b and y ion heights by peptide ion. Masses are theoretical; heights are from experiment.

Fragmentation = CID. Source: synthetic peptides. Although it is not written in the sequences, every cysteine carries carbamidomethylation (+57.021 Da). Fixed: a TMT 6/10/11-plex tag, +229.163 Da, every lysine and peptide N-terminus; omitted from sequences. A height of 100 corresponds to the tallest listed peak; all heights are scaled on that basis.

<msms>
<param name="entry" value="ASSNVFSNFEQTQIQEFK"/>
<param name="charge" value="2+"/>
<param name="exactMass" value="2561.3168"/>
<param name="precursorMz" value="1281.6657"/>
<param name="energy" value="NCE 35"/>
<mz>780.445 688.383 589.314 835.451 1122.636 1250.694 523.344 1312.637 893.529 1036.526 1440.696 1183.594 1379.737 652.387 1727.880 1021.588 1874.949 1526.805 1782.886 922.483 1669.802 1640.848 376.276 1541.743 763.906 475.271 1910.945 388.239 1974.017 987.512 690.372 1131.566 1088.050</mz>
<intensity>100.0 96.0 86.0 80.0 80.0 80.0 78.0 74.0 64.0 64.0 56.0 53.0 52.0 49.0 47.0 44.0 44.0 39.0 39.0 37.0 34.0 31.0 24.0 18.0 16.0 14.0 14.0 11.0 10.0 6.0 4.0 4.0 2.0</intensity>
<label>"y4" "b5" "b4" "b6" "y7" "y8" "y2" "b10" "y5" "b8" "b11" "b9" "y9" "y3" "y12" "y6" "y13" "y10" "b14" "b7" "b13" "y11" "y1" "b12" "y10^2" "b3" "b15" "b2" "y14" "y14^2" "y9^2" "y17^2" "y16^2"</label>
</msms>

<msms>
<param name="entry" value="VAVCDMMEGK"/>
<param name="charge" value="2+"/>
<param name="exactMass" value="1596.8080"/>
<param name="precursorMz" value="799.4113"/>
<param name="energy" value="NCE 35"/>
<mz>774.402 824.421 1269.584 1099.478 433.297 400.276 1165.525 499.344 329.239 376.276 1198.547 939.448 693.380 562.340 905.442 1036.483 1222.547 659.375 635.296 470.227 599.777</mz>
<intensity>100.0 99.0 67.0 64.0 51.0 45.0 45.0 38.0 37.0 36.0 27.0 24.0 22.0 21.0 21.0 18.0 15.0 14.0 3.0 2.0 1.0</intensity>
<label>"b5" "y5" "y9" "y7" "y2" "b2" "b8" "b3" "b1" "y1" "y8" "y6" "y4" "y3" "b6" "b7" "b9" "b4" "y9^2" "y6^2" "y8^2"</label>
</msms>

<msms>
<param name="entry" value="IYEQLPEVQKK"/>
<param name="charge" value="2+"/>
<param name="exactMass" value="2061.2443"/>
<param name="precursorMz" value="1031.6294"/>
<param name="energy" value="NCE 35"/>
<mz>1186.756 876.503 763.419 635.360 1299.840 860.506 960.661 861.592 733.534 1720.005 1102.598 1427.899 343.254 593.882 843.995 1201.667 506.318 1556.941 376.276 1329.725 714.453 1686.983 650.424 778.974 1089.703 973.556</mz>
<intensity>100.0 55.0 51.0 20.0 17.0 15.0 15.0 14.0 11.0 11.0 10.0 10.0 9.0 9.0 9.0 7.0 6.0 6.0 5.0 5.0 4.0 4.0 3.0 3.0 3.0 2.0</intensity>
<label>"y6" "b5" "b4" "b3" "y7" "y10^2" "y4" "y3" "y2" "y10" "b7" "y8" "b1" "y6^2" "b10^2" "b8" "b2" "y9" "y1" "b9" "y8^2" "b10" "y7^2" "y9^2" "y5" "b6"</label>
</msms>

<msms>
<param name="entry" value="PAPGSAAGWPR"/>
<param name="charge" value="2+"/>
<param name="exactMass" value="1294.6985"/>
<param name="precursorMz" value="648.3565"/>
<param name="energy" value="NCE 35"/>
<mz>898.453 398.260 838.462 1024.541 969.490 781.441 710.403 272.172 801.400 1121.594 515.273 586.310 552.334 657.347 744.379 327.223 458.251 449.730</mz>
<intensity>100.0 47.0 31.0 31.0 13.0 10.0 9.0 6.0 5.0 5.0 4.0 4.0 3.0 3.0 3.0 2.0 2.0 1.0</intensity>
<label>"y9" "b2" "b8" "b9" "y10" "b7" "b6" "y2" "y8" "b10" "y4" "y5" "b4" "y6" "y7" "b1" "y3" "y9^2"</label>
</msms>

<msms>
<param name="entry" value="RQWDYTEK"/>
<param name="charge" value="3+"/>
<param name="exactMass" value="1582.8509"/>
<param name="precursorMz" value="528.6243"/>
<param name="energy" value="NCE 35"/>
<mz>408.222 769.429 505.318 514.330 606.366 376.276 489.753 604.799 815.436 257.669 350.708 386.271 540.277 884.456 1070.536</mz>
<intensity>100.0 46.0 14.0 12.0 12.0 9.0 7.0 6.0 3.0 2.0 2.0 2.0 2.0 1.0 1.0</intensity>
<label>"b4^2" "y4" "y2" "b2" "y3" "y1" "b5^2" "b7^2" "b4" "b2^2" "b3^2" "b1" "b6^2" "y5" "y6"</label>
</msms>

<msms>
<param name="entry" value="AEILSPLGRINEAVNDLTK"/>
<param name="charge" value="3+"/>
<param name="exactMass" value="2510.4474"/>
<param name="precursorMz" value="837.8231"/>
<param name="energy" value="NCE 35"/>
<mz>543.334 430.250 961.531 819.477 590.407 885.010 1041.610 376.276 656.418 743.450 761.943 797.462 928.526 1106.131 985.068 989.583 477.323 705.434 779.941 918.546 953.587 1068.597 673.380 846.996 904.017 1010.608 1018.073 301.207 583.858 640.400 697.422 751.430 1232.668</mz>
<intensity>100.0 54.0 23.0 21.0 11.0 6.0 6.0 5.0 5.0 5.0 5.0 5.0 5.0 5.0 4.0 4.0 3.0 3.0 3.0 3.0 3.0 3.0 2.0 2.0 2.0 2.0 2.0 1.0 1.0 1.0 1.0 1.0 1.0</intensity>
<label>"b3" "b2" "b16^2" "y5" "y3" "y14^2" "y17^2" "y1" "b4" "b5" "b12^2" "b13^2" "y15^2" "y18^2" "y16^2" "y7" "y2" "y4" "y12^2" "y6" "b7" "b18^2" "y10^2" "b14^2" "b15^2" "b8" "b17^2" "b1" "b9^2" "b10^2" "b11^2" "y11^2" "y9"</label>
</msms>

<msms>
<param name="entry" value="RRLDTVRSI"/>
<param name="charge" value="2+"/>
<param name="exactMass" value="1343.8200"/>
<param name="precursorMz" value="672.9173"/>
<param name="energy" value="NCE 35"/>
<mz>655.456 575.351 563.854 770.483 542.372 607.370 386.271 690.378 803.462 959.563 474.303 485.803</mz>
<intensity>100.0 37.0 29.0 25.0 19.0 13.0 7.0 4.0 3.0 3.0 2.0 2.0</intensity>
<label>"b3" "y5" "b7^2" "b4" "b2" "b8^2" "b1" "y6" "y7" "y8" "y4" "b6^2"</label>
</msms>

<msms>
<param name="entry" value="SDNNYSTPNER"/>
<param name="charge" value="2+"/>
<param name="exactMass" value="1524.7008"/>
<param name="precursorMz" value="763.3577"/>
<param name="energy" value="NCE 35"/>
<mz>1094.486 432.229 1011.458 515.257 1351.596 823.378 910.410 703.337 660.315 980.443 866.400 616.305 1209.513 317.202 433.704 546.272 1222.554 304.162 547.747 418.204</mz>
<intensity>100.0 91.0 64.0 41.0 38.0 32.0 30.0 27.0 24.0 17.0 15.0 14.0 14.0 11.0 11.0 10.0 8.0 2.0 2.0 1.0</intensity>
<label>"y9" "b2" "b7" "y4" "b10" "b5" "b6" "y6" "b4" "y8" "y7" "y5" "y10" "b1" "y7^2" "b3" "b9" "y2" "y9^2" "y3"</label>
</msms>

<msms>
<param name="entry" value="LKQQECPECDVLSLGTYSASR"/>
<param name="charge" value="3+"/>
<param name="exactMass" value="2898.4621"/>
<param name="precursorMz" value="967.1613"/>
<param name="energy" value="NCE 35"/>
<mz>873.931 923.466 741.353 941.469 1054.553 1153.621 543.340 623.355 1245.703 980.008 736.403 854.437 1023.524 1085.672 1428.679 828.571 1268.648 816.418 1363.182 1654.774 1080.066 478.818 956.629 1279.115 471.238 577.314 583.283 671.881 684.331 700.512 1036.457 1108.576 1159.100 1557.721 1814.805 350.760 827.891 907.906 343.254 414.789 714.843</mz>
<intensity>100.0 48.0 36.0 35.0 23.0 23.0 15.0 15.0 15.0 14.0 13.0 12.0 11.0 9.0 9.0 8.0 8.0 7.0 7.0 7.0 6.0 5.0 5.0 5.0 4.0 3.0 3.0 3.0 3.0 3.0 3.0 3.0 3.0 3.0 3.0 2.0 2.0 2.0 1.0 1.0 1.0</intensity>
<label>"b10^2" "b11^2" "y7" "y9" "y10" "y11" "b5^2" "b6^2" "b6" "b12^2" "b8^2" "y8" "b13^2" "b5" "y13" "b3" "y12" "b9^2" "b20^2" "y15" "b14^2" "b4^2" "b4" "y20^2" "y9^2" "y11^2" "y5" "b7^2" "y6" "b2" "y18^2" "b15^2" "b16^2" "y14" "y16" "b2^2" "y15^2" "y16^2" "b1" "b3^2" "y13^2"</label>
</msms>

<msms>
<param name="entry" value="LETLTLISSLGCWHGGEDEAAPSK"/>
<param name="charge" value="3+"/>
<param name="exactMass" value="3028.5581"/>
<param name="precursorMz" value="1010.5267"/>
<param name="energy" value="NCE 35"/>
<mz>978.017 560.361 1189.590 1100.676 1235.610 946.504 900.560 1164.573 831.477 1326.649 921.936 702.435 949.506 631.398 787.476 1042.538 1132.568 1200.091 473.756 1013.644 1327.652 376.276 920.995 865.394 965.452 1172.576 1279.642 686.429 472.297 663.828 1344.163 1065.510 1075.547 573.345 756.868 1284.136 1517.845 836.883 1122.052 1187.708 1357.814 1703.924 343.254 463.308 1229.118 1300.792 1729.780 416.242 595.299 1512.728 316.202 1842.864</mz>
<intensity>100.0 60.0 59.0 58.0 50.0 41.0 30.0 30.0 28.0 27.0 24.0 22.0 22.0 21.0 20.0 20.0 19.0 19.0 18.0 17.0 17.0 16.0 16.0 13.0 13.0 13.0 12.0 11.0 10.0 10.0 10.0 9.0 9.0 8.0 8.0 8.0 8.0 6.0 6.0 6.0 6.0 6.0 5.0 5.0 5.0 3.0 3.0 2.0 2.0 2.0 1.0 1.0</intensity>
<label>"b16^2" "y3" "y10" "b8" "b21^2" "y7" "b6" "b19^2" "y6" "y11" "y15^2" "y5" "b15^2" "y4" "b5" "b17^2" "y9" "b20^2" "y7^2" "b7" "b23^2" "y1" "b14^2" "y14^2" "y16^2" "y20^2" "y22^2" "b4" "b2" "y11^2" "y23^2" "y18^2" "y8" "b3" "y12^2" "b22^2" "b12" "y13^2" "y19^2" "b9" "b11" "b13" "b1" "y2" "y21^2" "b10" "y14" "y6^2" "y10^2" "y12" "y4^2" "y15"</label>
</msms>

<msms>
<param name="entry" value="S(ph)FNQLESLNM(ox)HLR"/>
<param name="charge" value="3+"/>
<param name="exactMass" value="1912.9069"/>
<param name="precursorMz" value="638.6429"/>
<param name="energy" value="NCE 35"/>
<mz>544.237 786.339 686.340 886.456 443.732 870.405 1015.499 508.253 799.424 572.297 899.423 288.203 425.262 343.674 658.280 564.795 813.863 1028.465 400.216 628.824 759.380 397.169 685.846 1128.583 1115.497</mz>
<intensity>100.0 40.0 21.0 21.0 17.0 15.0 15.0 10.0 10.0 9.0 9.0 8.0 8.0 7.0 7.0 6.0 6.0 6.0 4.0 4.0 4.0 3.0 3.0 2.0 1.0</intensity>
<label>"b2" "b4" "y5" "y7" "y7^2" "b12^2" "y8" "y8^2" "y6" "y4" "b5" "y2" "y3" "y5^2" "b3" "y9^2" "b11^2" "b6" "y6^2" "y10^2" "y12^2" "b1" "y11^2" "y9" "b7"</label>
</msms>